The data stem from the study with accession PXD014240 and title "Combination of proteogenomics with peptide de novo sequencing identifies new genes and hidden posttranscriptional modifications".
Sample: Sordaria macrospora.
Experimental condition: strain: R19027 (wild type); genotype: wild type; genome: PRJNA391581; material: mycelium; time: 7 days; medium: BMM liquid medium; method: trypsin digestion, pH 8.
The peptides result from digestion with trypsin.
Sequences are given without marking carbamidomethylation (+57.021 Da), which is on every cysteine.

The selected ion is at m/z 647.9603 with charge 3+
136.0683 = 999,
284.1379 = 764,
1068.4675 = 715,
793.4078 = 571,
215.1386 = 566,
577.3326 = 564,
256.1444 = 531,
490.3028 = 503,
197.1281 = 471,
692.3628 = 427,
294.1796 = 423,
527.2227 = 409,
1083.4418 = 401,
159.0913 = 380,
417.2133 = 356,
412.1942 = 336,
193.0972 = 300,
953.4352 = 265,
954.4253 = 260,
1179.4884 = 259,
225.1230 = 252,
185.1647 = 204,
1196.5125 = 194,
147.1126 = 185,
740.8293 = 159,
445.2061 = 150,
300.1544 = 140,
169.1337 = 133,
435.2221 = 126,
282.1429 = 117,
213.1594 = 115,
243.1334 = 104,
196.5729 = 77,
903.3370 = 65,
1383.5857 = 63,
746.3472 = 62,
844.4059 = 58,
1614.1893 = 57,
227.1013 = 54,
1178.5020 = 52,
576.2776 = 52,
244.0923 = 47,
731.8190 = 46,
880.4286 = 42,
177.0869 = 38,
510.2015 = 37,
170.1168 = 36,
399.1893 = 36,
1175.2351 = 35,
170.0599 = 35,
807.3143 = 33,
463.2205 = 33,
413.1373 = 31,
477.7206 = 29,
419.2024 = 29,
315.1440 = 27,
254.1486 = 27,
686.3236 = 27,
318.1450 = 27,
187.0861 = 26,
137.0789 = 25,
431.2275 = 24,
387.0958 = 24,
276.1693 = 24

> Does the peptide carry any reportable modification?
None to report.

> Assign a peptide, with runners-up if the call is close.
1. EIGYPWQDCTDSPVFK | very strong

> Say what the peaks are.
internal PW at 284.1379, y9 at 1068.4675, y7 at 793.4078, a2 at 215.1386, y5 at 577.3326, internal PW-CO at 256.1444, y4 at 490.3028, y3++ at 197.1281, y6 at 692.3628, y2 at 294.1796, internal PWQD at 527.2227, immonium W at 159.0913, internal PWQ at 412.1942, y8 at 953.4352, y10-NH3 at 1179.4884, b2-H2O at 225.1230, y10 at 1196.5125, y1 at 147.1126, b4-H2O at 445.2061, b3 at 300.1544, a4 at 435.2221, b3-H2O at 282.1429, b2 at 243.1334, b6 at 746.3472, y10-H2O at 1178.5020, internal QD at 244.0923, y12-NH3++ at 731.8190, internal DSPV at 399.1893, b4 at 463.2205, internal WQ at 315.1440, internal GYP at 318.1450, internal IGYP at 431.2275, y2-H2O at 276.1693

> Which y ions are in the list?
y1, y2, y3, y4, y5, y6, y7, y8, y9 and y10.

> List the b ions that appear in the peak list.
b2, b3, b4 and b6.

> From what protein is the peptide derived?
Threonine dehydratase (SMACR_07383, A0A8S8ZL54), residues 605 to 620.